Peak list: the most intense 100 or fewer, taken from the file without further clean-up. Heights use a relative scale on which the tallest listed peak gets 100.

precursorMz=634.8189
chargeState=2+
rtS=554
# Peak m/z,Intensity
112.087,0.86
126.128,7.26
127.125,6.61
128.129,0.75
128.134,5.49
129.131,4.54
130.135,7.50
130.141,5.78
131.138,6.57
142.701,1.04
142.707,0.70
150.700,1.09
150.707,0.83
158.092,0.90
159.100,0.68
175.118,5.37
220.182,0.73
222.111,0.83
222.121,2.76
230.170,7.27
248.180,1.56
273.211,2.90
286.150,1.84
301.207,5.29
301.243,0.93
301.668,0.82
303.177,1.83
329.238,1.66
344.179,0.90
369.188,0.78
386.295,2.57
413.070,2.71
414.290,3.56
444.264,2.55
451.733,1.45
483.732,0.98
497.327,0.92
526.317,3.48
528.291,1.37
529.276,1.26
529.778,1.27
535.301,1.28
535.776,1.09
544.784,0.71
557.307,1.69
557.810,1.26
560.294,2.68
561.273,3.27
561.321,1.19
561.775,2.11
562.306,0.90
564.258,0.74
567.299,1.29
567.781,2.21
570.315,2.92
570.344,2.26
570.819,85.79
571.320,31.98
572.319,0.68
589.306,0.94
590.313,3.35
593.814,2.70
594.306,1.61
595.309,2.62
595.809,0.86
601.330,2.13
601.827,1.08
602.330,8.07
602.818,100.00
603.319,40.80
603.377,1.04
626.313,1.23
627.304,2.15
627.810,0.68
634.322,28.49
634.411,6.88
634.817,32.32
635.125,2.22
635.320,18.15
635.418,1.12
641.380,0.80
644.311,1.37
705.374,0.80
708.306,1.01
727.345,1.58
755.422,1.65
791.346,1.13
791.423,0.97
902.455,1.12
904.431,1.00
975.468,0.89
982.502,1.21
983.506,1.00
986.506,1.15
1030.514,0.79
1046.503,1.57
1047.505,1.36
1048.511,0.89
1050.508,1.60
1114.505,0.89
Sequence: [TMT6plex]-ALM[Oxidation]GSNM[Oxidation]QR
ID confidence: very likely
Theoretical neutral mass: 1267.6216 Da
Mass error: +1.3 ppm
Matched intensity: 53%
Bond coverage: 6 of 8
Protein's organism: Oceanidesulfovibrio marinus
Order taken from the database: G4-S5, N6-M7
Annotated peaks:
112.087 immonium R-NH3
126.128 tag reporter
127.125 tag reporter
128.129 tag reporter
128.134 tag reporter
129.131 tag reporter
130.135 tag reporter
130.141 tag reporter
131.138 tag reporter
158.092 y1-NH3
175.118 y1
230.170 intact tag
273.211 a1
286.150 y2-NH3
301.207 b1
303.177 y2
386.295 a2
414.290 b2
497.327 b3-CH4SO
561.321 b3
564.258 y4
602.818 p-CH4SO++
603.319 p-CH4SO++ iso1
634.817 p++
635.320 p++ iso1
641.380 b5-CH4SO
644.311 y6-CH4SO
705.374 b5
708.306 y6
755.422 b6-CH4SO
791.346 y7-CH4SO
902.455 b7-CH4SO
904.431 y8-CH4SO
1030.514 b8-CH4SO

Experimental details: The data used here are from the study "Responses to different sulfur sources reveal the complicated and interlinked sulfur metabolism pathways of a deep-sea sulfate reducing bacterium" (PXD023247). Taxonomy: Oceanidesulfovibrio marinus. Sample conditions: run type: fraction series; strain: CS1; material: cells. Protein cleavage by trypsin. The measurements used Q Exactive Plus as the mass spectrometer and HCD for fragmentation.